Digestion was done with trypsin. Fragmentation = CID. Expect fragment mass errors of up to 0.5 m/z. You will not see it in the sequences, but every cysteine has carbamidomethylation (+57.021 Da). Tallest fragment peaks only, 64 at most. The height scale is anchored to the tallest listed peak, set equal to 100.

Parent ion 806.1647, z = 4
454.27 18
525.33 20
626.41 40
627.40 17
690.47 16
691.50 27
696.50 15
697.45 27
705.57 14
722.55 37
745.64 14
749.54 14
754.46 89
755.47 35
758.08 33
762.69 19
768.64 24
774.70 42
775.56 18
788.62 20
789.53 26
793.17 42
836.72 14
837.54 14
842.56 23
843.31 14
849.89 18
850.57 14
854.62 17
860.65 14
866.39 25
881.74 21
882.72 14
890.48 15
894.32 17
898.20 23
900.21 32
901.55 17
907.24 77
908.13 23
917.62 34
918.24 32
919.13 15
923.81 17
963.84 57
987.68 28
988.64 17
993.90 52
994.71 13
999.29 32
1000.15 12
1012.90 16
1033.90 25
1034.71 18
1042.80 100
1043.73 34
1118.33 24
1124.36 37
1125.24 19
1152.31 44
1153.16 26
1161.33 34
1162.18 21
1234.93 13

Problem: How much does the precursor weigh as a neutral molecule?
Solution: Evaluating 4 × (m/z − 1.00728) gives 3220.630 Da.

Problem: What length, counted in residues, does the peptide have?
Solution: A total of 32 residues.

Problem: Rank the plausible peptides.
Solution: VSGKPSFGNTYSALNALAGHFNSFGATAPIPK
How sure: very high

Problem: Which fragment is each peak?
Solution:
454.27  y(4)
525.33  y(5) +A
626.41  y(6) +T
697.45  y(7) +A
754.46  y(8) +G
901.55  y(9) +F
722.55  y(14)++
758.08  y(15)++ +A
849.89  y(17)++ +AL
907.24  y(18)++ +N
963.84  y(19)++ +L
999.29  y(20)++ +A
1042.80  y(21)++ +S
1124.36  y(22)++ +Y
705.57  b(14)++
762.69  b(15)++ +N
854.62  b(17)++ +AL
1161.33  b(23)++
774.70  b(23)+++
1234.93  b(24)++ +F
1152.31  b(23)-H2O++
993.90  y(29)+++ or b(30)+++
627.40  y(6) 13C
755.47  y(8) 13C

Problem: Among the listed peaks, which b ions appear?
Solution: b14, b15, b17, b23 and b24.